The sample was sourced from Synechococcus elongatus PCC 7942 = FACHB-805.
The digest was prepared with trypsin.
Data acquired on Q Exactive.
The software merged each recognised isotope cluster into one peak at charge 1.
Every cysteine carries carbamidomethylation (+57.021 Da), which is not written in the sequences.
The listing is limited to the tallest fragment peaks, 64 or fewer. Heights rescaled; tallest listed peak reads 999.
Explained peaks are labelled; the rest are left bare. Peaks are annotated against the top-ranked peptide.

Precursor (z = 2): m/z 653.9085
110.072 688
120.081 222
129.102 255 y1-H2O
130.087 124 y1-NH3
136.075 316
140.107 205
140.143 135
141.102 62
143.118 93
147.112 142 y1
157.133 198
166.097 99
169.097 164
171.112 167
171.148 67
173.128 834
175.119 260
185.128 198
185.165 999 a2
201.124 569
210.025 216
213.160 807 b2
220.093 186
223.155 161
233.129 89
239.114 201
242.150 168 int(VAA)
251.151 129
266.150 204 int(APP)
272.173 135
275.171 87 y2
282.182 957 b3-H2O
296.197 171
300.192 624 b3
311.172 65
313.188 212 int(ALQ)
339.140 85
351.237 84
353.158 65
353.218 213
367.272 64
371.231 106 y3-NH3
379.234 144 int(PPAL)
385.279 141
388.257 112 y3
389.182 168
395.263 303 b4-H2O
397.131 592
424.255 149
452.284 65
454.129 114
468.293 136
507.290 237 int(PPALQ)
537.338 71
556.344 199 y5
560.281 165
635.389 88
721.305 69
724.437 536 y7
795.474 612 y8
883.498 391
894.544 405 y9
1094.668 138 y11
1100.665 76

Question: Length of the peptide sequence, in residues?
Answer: Residues: 13.

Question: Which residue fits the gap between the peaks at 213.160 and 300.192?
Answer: The match is serine (S): gap 87.032, residue mass 87.032.

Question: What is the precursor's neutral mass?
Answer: Computed: 1305.802 Da. Method: (m/z − 1.00728) × 2.

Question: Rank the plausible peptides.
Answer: {"VLSIVAAPPALQK": 0.99}

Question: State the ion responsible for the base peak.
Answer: m/z 185.165 is a2: the first 2 residues (VL), charge 1+, minus CO.